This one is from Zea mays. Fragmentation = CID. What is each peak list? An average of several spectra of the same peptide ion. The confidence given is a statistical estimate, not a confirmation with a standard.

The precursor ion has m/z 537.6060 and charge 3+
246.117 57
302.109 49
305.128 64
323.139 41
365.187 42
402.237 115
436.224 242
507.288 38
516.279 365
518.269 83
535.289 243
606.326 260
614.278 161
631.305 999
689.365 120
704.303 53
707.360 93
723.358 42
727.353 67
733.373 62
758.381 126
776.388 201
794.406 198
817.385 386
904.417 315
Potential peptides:
1) ANHLVATSWDNQVR - 0.99
Formula: C69H107N23O22 | Matched intensity: 91% | Residues the ladder does not order: A1-H3, Q12-R14
Assignments: 631.305 (y5), 817.385 (y6), 516.279 (y4), 904.417 (y7), 606.326 (b6), 535.289 (b5), 436.224 (b4), 776.388 (b8-H2O), 794.406 (b8), 614.278 (y5-NH3), 689.365 (b7-H2O), 402.237 (y3), 707.360 (b7), 518.269 (b5-NH3), 305.128 (b3-H2O), 302.109 (int WD), 365.187 (int NHL), 323.139 (b3), 507.288 (a5)